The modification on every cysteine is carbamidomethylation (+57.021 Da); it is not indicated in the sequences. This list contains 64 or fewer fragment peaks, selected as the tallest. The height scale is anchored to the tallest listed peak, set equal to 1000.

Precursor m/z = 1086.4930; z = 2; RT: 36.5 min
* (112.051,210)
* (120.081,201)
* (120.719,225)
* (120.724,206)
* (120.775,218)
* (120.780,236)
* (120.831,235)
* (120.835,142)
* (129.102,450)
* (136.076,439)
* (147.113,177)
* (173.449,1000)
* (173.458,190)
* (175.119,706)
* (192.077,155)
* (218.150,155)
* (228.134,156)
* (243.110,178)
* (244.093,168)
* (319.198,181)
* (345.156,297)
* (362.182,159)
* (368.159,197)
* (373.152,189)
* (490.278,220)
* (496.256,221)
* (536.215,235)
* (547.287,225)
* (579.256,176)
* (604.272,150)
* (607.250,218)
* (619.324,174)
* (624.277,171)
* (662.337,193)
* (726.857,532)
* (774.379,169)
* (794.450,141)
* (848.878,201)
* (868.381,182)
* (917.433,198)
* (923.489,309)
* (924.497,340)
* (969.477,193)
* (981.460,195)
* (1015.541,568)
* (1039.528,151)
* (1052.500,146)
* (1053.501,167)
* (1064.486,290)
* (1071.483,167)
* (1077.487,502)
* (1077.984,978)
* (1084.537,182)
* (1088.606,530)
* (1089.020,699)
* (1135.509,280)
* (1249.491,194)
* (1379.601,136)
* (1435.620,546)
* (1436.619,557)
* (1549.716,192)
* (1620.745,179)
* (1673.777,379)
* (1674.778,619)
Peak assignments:
1077.984 → p-NH3^2
1436.619 → y14+i
1435.620 → y14
1077.487 → p-H2O^2
129.102 → y1-H2O
136.076 → immonium Y
1135.509 → y11
536.215 → b5-NH3
547.287 → y5
607.250 → b6-NH3
120.081 → immonium F
917.433 → y9
368.159 → int. GFY
373.152 → b4-NH3
319.198 → y3
243.110 → b3
147.113 → y1
624.277 → b6
218.150 → y2
Putative IDs:
1. ANGFYAIGNESMGNQANNTAK	high, 90%
PTMs: none
Monoisotopic mass: 2170.9702 Da
Error: +0.6 ppm
Explained intensity: 33%
Bonds covered: 9 of 20
Measured neutral mass: 2170.971 Da
Order not fixed by the main ion series: A1-G3, F4-A6, G8-E10, S11-M12, G13-A16

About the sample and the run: Sample conditions: organism: mouse cecal microbiota; treatment: 100% U-13C glucose labelling; medium: deoxygenated M9 medium with 0.3 g/L sodium thioglycolate; setting: anaerobic incubation. Digested with trypsin. MS2 spectra: HCD, acquired on Orbitrap Fusion Lumos.